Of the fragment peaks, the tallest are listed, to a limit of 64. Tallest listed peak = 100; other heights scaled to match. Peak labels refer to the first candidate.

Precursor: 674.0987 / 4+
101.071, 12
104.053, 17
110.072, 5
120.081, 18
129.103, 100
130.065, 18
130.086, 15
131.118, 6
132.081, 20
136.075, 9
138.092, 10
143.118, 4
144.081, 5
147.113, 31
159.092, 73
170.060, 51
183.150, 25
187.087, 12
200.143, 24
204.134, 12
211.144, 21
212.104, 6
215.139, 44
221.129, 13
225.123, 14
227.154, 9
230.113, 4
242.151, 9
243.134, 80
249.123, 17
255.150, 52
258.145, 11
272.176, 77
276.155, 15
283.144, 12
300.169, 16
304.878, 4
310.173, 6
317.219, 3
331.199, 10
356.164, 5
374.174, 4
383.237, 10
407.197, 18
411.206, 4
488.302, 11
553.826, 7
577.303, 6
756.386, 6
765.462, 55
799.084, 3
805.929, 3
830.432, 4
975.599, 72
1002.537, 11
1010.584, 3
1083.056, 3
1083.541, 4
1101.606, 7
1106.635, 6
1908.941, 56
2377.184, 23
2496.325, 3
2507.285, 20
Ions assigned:
- 147.113: y1 +K
- 276.155: y2 +E
- 407.197: y3 +M
- 577.303: y5 +GI
- 1908.941: y17
- 1083.056: y20 2+ +GAK
- 2507.285: y23 +LQT
- 300.169: b2 +WL
- 129.103: y1-H2O
- 130.086: y1-NH3
- 258.145: y2-H2O
- 2377.184: y22-NH3
- 411.206: b3-NH3
- 272.176: a2
- 212.104: int(TGA-H2O)
- 230.113: int(TGA)
- 356.164: int(IME-H2O)
- 374.174: int(IME)
- 101.071: imm Q
- 104.053: imm M
- 120.081: imm F
- 159.092: imm W
Best candidate: WLQTGAKPSDTVRNLFSSQGIMEK (90%)
Modifications: none
Monoisotopic mass: 2692.3643 Da
Error: +0.5 ppm
Explained intensity: 43%
Bond coverage: 8 of 23
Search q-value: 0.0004
Source protein: Small ribosomal subunit protein bS16 (rpsP, P21474)
Location: 59-82
Organism: Bacillus subtilis
Observed mass: 2692.366 Da
Order taken from the database: Q3-T4, G5-K7, P8-Q19, G20-I21

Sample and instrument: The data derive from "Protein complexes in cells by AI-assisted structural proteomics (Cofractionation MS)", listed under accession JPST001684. Species: Bacillus subtilis subsp. subtilis str. 168. Conditions of this sample: strain: 168. Digestion was done with trypsin. The spectra were recorded on Q Exactive.